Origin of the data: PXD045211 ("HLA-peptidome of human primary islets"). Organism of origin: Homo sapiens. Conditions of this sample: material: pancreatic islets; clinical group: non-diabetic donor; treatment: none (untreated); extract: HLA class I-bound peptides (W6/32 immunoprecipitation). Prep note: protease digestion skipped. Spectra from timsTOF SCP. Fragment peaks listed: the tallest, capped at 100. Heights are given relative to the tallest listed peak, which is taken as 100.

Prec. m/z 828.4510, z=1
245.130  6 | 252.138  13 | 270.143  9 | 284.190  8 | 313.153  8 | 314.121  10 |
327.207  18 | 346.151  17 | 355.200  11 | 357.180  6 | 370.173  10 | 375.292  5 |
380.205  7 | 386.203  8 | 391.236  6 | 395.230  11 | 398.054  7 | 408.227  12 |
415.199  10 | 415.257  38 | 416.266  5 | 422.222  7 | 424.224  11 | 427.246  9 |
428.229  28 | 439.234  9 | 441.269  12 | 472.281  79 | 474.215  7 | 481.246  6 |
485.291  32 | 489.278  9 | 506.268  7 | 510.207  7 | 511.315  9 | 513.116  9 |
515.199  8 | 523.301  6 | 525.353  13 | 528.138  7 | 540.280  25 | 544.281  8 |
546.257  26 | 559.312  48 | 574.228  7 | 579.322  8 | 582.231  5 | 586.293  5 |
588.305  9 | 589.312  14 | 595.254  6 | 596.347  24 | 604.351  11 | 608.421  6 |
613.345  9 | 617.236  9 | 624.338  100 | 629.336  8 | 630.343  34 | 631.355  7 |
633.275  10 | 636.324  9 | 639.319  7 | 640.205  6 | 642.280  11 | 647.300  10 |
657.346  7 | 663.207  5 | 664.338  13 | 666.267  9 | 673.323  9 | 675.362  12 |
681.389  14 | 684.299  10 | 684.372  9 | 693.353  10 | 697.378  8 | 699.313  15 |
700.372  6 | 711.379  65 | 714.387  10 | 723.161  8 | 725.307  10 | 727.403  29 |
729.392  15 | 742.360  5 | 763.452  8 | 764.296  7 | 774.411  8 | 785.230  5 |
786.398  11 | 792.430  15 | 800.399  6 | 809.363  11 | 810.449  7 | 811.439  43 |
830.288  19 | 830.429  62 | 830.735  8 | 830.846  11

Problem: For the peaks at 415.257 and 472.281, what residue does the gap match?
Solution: The residue matching the gap of 57.024 is glycine (G), residue mass 57.021.

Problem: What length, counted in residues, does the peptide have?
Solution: Length: 9 residues.

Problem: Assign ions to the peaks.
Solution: 624.338 = b7 | 472.281 = y5 | 711.379 = b8 | 559.312 = y6 | 811.439 = precursor-NH3 | 415.257 = y4 | 630.343 = y7 | 727.403 = y8 | 596.347 = a7 | 355.200 = int. SGPL | 693.353 = b8-H2O | 270.143 = b3 | 313.153 = int. PASG | 810.449 = precursor-H2O | 631.355 = y7 iso1 | 357.180 = b4 | 416.266 = y4 iso1

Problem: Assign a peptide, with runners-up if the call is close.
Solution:
#1 TPASGPLSV | secure, 99%